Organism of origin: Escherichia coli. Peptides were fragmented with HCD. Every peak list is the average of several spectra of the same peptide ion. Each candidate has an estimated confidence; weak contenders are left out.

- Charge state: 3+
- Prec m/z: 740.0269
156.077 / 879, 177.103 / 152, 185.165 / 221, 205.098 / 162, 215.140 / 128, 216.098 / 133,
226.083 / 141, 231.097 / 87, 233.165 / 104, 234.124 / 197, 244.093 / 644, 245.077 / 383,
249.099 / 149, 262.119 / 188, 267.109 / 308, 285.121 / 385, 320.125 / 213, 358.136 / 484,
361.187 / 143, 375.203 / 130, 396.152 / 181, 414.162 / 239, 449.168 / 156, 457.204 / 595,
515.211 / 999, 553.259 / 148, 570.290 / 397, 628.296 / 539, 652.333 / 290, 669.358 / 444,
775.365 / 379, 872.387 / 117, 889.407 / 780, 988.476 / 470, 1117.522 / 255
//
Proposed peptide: NENVLVGFDELVNFITEEH
Confidence: 99%
Modifications: none
Matched intensity: 96%
Bonds covered: 14 of 18
Protein: Putative glycosyltransferase WbbK (wbbK, P37751)
Location: 354-372
Stretches of unproven order: N1-E2, G7-D9, L11-V12
Fragment matches: 515.211: y4, 156.077: y1, 889.407: y7, 244.093: b2, 457.204: b4, 628.296: y5, 358.136: b3, 988.476: b9, 669.358: b6, 570.290: b5, 285.121: y2, 245.077: int DE, 775.365: y6, 267.109: y2-H2O, 652.333: b6-NH3, 1117.522: b10, 414.162: y3, 320.125: int GFD, 234.124: int NF-CO, 262.119: int NF, 396.152: y3-H2O, 205.098: int GF, 449.168: int GFDE, 177.103: int GF-CO, 553.259: b5-NH3, 361.187: int VNF, 226.083: b2-H2O, 216.098: a2, 375.203: int NFI, 215.140: int IT, 872.387: y7-NH3, 231.097: int TE